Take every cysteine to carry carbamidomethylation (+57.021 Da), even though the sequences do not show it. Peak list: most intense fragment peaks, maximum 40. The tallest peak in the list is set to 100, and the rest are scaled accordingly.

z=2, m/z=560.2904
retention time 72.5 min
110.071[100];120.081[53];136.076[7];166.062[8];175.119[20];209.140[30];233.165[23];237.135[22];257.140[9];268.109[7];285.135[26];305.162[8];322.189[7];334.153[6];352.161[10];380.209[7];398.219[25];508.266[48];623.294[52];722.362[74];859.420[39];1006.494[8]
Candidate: IFHVN(+0.98)WFR
Chance of being right: 0.99
Close rivals: none
Precursor error: +0.1 ppm; Measured neutral mass: 1118.566 Da
Ion assignments:
110.071[100] = imm(H);120.081[53] = imm(F);136.076[7] = none;166.062[8] = none;175.119[20] = y1;209.140[30] = int. HV-CO;233.165[23] = a2;237.135[22] = int. HV;257.140[9] = int. FH-CO;268.109[7] = none;285.135[26] = int. FH;305.162[8] = y2-NH3;322.189[7] = y2;334.153[6] = int. WF;352.161[10] = int. HVN(+0.98);380.209[7] = b3-H2O;398.219[25] = b3;508.266[48] = y3;623.294[52] = y4;722.362[74] = y5;859.420[39] = y6;1006.494[8] = y7

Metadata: Biological source: Homo sapiens. Sample details: clinical group: histologically normal; time: adult; material: liver; extract: basic reversed-phase peptide fractionation; method: basic reversed-phase fractionation, LTQ Orbitrap Elite; fraction: 10. The peptides result from digestion with trypsin. Fragmentation by HCD.